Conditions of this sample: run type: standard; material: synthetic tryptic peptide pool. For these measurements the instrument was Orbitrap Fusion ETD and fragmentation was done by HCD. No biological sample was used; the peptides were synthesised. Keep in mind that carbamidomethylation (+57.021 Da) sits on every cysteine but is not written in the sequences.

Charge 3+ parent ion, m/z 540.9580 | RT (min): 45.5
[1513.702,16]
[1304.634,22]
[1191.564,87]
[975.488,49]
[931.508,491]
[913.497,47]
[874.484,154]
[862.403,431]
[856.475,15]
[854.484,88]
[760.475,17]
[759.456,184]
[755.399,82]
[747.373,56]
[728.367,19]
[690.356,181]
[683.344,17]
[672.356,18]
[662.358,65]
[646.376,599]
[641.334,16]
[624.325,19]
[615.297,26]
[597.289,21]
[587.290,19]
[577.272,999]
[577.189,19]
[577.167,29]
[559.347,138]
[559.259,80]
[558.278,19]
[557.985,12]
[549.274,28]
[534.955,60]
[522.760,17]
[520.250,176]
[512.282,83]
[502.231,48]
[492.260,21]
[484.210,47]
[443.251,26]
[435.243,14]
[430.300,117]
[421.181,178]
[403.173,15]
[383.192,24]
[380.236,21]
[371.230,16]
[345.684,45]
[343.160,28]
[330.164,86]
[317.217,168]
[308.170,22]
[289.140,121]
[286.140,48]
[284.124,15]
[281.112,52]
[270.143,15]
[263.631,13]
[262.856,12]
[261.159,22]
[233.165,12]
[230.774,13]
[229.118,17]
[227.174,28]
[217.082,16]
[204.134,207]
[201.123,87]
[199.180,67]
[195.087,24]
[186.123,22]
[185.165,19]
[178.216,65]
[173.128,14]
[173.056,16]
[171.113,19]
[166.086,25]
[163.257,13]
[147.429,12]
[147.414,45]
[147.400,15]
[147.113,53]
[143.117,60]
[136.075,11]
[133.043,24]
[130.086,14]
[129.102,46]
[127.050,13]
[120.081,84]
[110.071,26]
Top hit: HGPEVGLGDLSEIIGK (99%)
Chemical formula: C71H117N19O24
Precursor mass error: +0.2 ppm
Matched intensity: 83%
Measured neutral mass: 1619.852 Da
Residues whose order the peaks leave open: H1-G2, P3-E4
Marked peaks:
147.113,y1
204.134,y2
317.217,y3
430.300,y4
559.347,y5
646.376,y6
759.456,y7
380.236,y7^2
874.484,y8
931.508,y9
195.087,b2
421.181,b4
520.250,b5
577.272,b6
289.140,b6^2
690.356,b7
345.684,b7^2
747.373,b8
862.403,b9
975.488,b10
1191.564,b12
1304.634,b13
129.102,y1-18
130.086,y1-17
186.123,y2-18
371.230,y7-18^2
856.475,y8-18
913.497,y9-18
403.173,b4-18
559.259,b6-18
522.760,b11-18^2
492.260,a5
549.274,a6
662.358,a7
534.955,prec-18^3
143.117,internal GL-28
171.113,internal GL
173.056,internal GD
173.128,internal LS-28
199.180,internal II-28
201.123,internal LS
217.082,internal SE
227.174,internal II
229.118,internal EV
284.124,internal GPE
286.140,internal EVG
330.164,internal LSE
343.160,internal GLGD
383.192,internal GPEV
443.251,internal LSEI
110.071,immonium H